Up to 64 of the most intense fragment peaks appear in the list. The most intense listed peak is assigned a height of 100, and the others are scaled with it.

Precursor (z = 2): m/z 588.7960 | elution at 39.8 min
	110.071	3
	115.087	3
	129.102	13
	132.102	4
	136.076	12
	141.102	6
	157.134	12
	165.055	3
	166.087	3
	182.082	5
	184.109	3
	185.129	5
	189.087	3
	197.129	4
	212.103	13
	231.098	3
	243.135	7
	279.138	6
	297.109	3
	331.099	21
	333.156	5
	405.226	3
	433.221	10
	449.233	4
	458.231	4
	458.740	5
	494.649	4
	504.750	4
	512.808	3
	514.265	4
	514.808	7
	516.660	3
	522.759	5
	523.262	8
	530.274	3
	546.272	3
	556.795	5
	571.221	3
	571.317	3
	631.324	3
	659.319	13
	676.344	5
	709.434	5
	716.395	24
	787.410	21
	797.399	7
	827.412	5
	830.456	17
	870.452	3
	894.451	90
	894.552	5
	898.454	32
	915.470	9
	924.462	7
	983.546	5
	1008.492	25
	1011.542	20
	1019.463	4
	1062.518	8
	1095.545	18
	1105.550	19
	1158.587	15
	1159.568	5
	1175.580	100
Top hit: APNPYRQAIM(ox) (prob. 0.99)
Mods: oxidation on M10
Chemical formula: C51H81N15O15S
Theoretical neutral mass: 1175.5757 Da
Cleavages seen: 7 of 9
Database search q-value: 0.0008
Protein match: Dymeclin (DYM, Q7RTS9)
Organism: Homo sapiens
Annotation: Y immonium at 136.076 | a2 at 141.102 | y2 at 279.138 | y8(2+) at 504.750 | prec-CH4SO(2+) at 556.795 | y6 at 797.399 | b7 at 827.412 | y7-CH4SO at 830.456 | y7 at 894.451 | b8 at 898.454 | a9 at 983.546 | y8 at 1008.492 | b9 at 1011.542 | y9 at 1105.550

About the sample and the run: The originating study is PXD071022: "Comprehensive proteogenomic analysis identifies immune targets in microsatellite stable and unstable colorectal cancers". Source species: Homo sapiens. The sample: material: primary tumor tissue (colon); clinical group: colorectal adenocarcinoma; extract: HLA class I peptides (W6/32 immunoprecipitation). Enzyme field: none; sample not digested. Acquisition instrument: Orbitrap Ascend.